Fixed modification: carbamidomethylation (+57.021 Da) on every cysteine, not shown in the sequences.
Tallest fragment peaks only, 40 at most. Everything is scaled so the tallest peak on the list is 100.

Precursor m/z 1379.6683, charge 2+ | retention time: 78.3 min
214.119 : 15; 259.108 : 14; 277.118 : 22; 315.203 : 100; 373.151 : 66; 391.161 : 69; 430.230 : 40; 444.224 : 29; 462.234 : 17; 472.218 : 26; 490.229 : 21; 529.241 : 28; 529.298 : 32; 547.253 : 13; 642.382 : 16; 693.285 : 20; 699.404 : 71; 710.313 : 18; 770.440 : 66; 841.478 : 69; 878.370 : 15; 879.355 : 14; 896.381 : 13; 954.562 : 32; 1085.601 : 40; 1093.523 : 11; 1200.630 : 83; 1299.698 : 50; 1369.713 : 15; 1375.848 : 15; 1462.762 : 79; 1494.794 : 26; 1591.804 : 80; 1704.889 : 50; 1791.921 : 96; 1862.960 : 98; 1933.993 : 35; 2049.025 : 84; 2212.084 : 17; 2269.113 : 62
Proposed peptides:
1) EFNVGYN[+0.9840]AASLEYVDMLAAGIVDPAK, 98%
PTMs: deamidation on N7
Theoretical neutral mass: 2757.3207 Da
Share of listed intensity explained: 94%
Cleavages seen: 22 of 25
From protein: Chaperonin GroEL 1 (groEL1, Q05972)
Species: Synechocystis sp.
Precursor neutral mass: 2757.322 Da
Marked peaks: y3 (315.203); y4 (430.230); y5 (529.298); y6 (642.382); y7 (699.404); y8 (770.440); y9 (841.478); y10 (954.562); y11 (1085.601); y12 (1200.630); y13 (1299.698); y14 (1462.762); y15 (1591.804); y16 (1704.889); y17 (1791.921); y18 (1862.960); y19 (1933.993); y20 (2049.025); y21 (2212.084); y22 (2269.113); b2 (277.118); b3 (391.161); b4 (490.229); b5 (547.253); b6 (710.313); b8 (896.381); b2-H2O (259.108); b3-H2O (373.151); b4-H2O (472.218); b5-H2O (529.241); b6-NH3 (693.285); b8-H2O (878.370); b8-NH3 (879.355); a4 (462.234); int(NV) (214.119)

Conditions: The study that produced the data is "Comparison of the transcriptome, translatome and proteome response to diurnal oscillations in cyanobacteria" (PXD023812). Species sampled: Synechocystis sp. PCC 6803 substr. GT-I. Experimental condition: strain: PCC 6803 substrain GT-I; material: cells; medium: BG-11; setting: turbidostat photobioreactor, artificial day-night light regime, 7% CO2. Proteolysis: trypsin. The instrument in this experiment was Q Exactive HF; ions were fragmented by HCD.